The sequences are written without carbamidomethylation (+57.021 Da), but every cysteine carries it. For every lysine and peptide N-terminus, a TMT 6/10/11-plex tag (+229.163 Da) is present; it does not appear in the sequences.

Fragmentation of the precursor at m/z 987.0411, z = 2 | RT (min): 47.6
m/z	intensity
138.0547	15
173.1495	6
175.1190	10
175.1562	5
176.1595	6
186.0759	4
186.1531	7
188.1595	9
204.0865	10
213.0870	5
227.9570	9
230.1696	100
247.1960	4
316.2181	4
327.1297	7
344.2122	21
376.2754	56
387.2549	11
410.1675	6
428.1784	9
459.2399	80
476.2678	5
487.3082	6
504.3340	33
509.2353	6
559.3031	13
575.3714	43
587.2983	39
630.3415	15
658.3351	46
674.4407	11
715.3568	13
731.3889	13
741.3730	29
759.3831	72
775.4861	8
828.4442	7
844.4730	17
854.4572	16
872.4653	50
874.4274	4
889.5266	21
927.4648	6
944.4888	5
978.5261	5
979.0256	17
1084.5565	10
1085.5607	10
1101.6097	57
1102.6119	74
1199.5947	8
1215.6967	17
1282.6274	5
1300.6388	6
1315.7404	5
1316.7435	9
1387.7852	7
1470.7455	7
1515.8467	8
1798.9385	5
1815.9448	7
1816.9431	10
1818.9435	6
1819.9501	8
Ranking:
#1 NDQATLPDNTVAQK [0.99]
PTMs: only the fixed ones
Theoretical neutral mass: 1972.0631 Da
Bond coverage: 12 of 13
Precursor neutral mass: 1972.068 Da
Termini: one end was not made by the enzyme
Residues the ladder does not order: P7-D8
Fragment assignments: 230.17 tag ion | 459.24 b2 | 1102.61 y8 isotope | 759.38 b5 | 1101.61 y8 | 376.28 y1 | 872.47 b6 | 658.34 b4 | 575.37 y3 | 587.30 b3 | 504.33 y2 | 741.37 b5-H2O | 889.53 y6 | 344.21 b1 | 844.47 a6 | 854.46 b6-H2O | 630.34 a4 | 559.30 a3 | 731.39 a5 | 674.44 y4 | 1085.56 b8 isotope | 1084.56 b8 | 428.18 int. PDNT | 775.49 y5 | 327.13 int. PDN | 487.31 y2-NH3 | 213.09 int. PD | 1315.74 y10 | 978.53 prec-NH3++ | 316.22 a1

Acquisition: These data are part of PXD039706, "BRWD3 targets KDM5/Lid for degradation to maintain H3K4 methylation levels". Organism of origin: Drosophila melanogaster. Experimental condition: material: embryos; time: 18-24 h after egg laying; extract: anti-HA immunoprecipitation; mixed conditions: BRWD3-HA IP and Oregon-R control IP, 3 replicates each. The proteins were cleaved with trypsin. Spectra were recorded on Orbitrap Fusion using HCD fragmentation.